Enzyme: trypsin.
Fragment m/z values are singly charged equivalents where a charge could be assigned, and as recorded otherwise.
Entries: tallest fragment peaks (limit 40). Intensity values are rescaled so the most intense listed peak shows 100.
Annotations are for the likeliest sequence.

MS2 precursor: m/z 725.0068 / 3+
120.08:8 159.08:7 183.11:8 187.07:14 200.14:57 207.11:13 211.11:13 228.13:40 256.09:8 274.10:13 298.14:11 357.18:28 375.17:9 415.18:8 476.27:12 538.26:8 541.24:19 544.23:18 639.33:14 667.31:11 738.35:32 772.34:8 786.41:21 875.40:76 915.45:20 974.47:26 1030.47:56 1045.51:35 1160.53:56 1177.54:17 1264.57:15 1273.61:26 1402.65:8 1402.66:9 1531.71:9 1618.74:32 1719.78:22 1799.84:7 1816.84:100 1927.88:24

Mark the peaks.
* 538.26 = y4
* 667.31 = y5 +E
* 738.35 = y6 +A
* 875.40 = y7 +H
* 974.47 = y8 +V
* 1045.51 = y9 +A
* 1160.53 = y10 +D
* 1273.61 = y11 +I
* 1402.66 = y12 +E
* 1531.71 = y13 +E
* 1618.74 = y14 +S
* 1719.78 = y15 +T
* 1816.84 = y16 +P
* 228.13 = b2 +NL
* 357.18 = b3 +E
* 1927.88 = y17-H2O
* 211.11 = b2-NH3
* 200.14 = a2
* 159.08 = internal DA-CO
* 187.07 = internal DA
* 415.18 = internal EPTS
* 544.23 = internal PTSEE
* 120.08 = F immonium

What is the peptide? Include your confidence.
NLEPTSEEIDAVHAEFSER [99%]

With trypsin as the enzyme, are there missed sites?
No missed sites.

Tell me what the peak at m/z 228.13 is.
m/z 228.13 represents b2, namely the first 2 residues (NL), charge 1+.

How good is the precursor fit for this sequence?
Using the theoretical m/z of 725.0063, one obtains an error of +0.7 ppm.